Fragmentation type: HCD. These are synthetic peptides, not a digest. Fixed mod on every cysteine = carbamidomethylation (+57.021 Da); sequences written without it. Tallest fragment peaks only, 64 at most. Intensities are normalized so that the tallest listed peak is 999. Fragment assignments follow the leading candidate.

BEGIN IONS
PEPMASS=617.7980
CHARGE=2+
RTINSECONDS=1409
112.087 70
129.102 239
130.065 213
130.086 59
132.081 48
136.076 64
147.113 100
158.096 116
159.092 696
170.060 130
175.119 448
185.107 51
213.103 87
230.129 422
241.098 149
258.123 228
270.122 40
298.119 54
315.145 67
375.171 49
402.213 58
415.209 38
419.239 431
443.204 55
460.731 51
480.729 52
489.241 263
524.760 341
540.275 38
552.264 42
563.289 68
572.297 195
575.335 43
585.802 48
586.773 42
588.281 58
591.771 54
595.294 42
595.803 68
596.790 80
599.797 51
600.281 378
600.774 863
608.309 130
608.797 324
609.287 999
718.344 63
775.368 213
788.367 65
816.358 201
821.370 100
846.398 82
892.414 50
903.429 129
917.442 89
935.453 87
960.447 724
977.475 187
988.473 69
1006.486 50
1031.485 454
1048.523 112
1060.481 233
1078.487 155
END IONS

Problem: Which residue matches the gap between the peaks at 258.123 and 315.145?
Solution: Gap of 57.022 observed, consistent with residue mass 57.021 for glycine (G).

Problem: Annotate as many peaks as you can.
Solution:
609.287	precursor-NH3++
960.447	y9-NH3
159.092	immonium W
1031.485	y10-NH3
175.119	y1
419.239	y3
230.129	a2
524.760	y10++
608.797	precursor-H2O++
489.241	y9++
1060.481	b10
258.123	b2
775.368	y6-NH3
816.358	b8
977.475	y9
903.429	y8-NH3
1048.523	y10
846.398	y7-NH3
112.087	immonium R-NH3
315.145	b3
788.367	a8
718.344	y5-NH3
402.213	y3-NH3
443.204	b5
480.729	y9-NH3++
460.731	y8++
575.335	y4
415.209	a5

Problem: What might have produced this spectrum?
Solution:
1) WAGGAGCRPFR | 99%

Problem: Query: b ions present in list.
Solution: b2, b3, b5, b8 and b10.

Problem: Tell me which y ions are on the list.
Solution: y1, y3, y4, y8, y9 and y10.